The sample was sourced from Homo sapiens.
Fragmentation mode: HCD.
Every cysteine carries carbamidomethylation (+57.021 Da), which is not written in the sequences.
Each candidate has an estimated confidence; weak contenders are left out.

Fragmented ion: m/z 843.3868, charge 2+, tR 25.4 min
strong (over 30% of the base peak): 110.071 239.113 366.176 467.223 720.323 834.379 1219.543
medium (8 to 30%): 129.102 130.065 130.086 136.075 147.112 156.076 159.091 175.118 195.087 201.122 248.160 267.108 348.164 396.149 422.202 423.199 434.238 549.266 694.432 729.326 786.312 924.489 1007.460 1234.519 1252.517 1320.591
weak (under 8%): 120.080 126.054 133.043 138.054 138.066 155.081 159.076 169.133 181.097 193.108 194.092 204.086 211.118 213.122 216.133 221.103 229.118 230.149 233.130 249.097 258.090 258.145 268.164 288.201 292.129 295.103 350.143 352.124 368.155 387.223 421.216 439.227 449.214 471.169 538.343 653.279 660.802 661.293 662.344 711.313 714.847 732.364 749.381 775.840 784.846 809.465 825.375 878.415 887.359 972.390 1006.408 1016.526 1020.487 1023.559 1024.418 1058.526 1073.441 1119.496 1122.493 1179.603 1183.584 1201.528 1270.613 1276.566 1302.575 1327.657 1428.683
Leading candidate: VEHTPDEESIDWTK [secure, 99%]
Theoretical neutral mass: 1684.7580 Da | Mass error: +0.6 ppm | Bond coverage: 12 of 13 | Protein's organism: Homo sapiens | Order taken from the database: V1-E2
Peak labels: 1219.543 y10 | 110.071 Imm-H | 239.113 internal HT | 366.176 b3 | 467.223 b4 | 720.323 y12-H2O^2 | 834.379 precursor-H2O^2 | 434.238 y3 | 1320.591 y11 | 248.160 y2 | 129.102 y1-H2O | 147.112 y1 | 159.091 Imm-W | 549.266 y4 | 729.326 y12^2 | 267.108 internal EH | 201.122 a2 | 130.086 y1-NH3 | 1007.460 y8 | 348.164 b3-H2O | 1234.519 b11-H2O | 1252.517 b11 | 749.381 y6 | 1006.408 b9-H2O | 368.155 internal EHT | 449.214 b4-H2O | 221.103 internal HT-H2O | 439.227 a4 | 471.169 internal PDEE | 229.118 b2 | 350.143 internal EHT-H2O | 211.118 internal HT-CO | 230.149 y2-H2O | 1201.528 y10-H2O | 878.415 y7 | 661.293 b6-H2O | 1024.418 b9 | 784.846 y13-H2O^2 | 1122.493 y9 | 1302.575 y11-H2O | 662.344 y5 | 660.802 y11^2 | 249.097 internal EH-H2O | 1119.496 b10-H2O
Further peaks fit a co-eluting peptide: SAVTGSCVNDGVHIIR (2+, m/z 842.93): 159.076 b2 | 175.118 y1 | 258.145 b3 | 288.201 y2 | 538.343 y4 | 694.432 y6 | 809.465 y7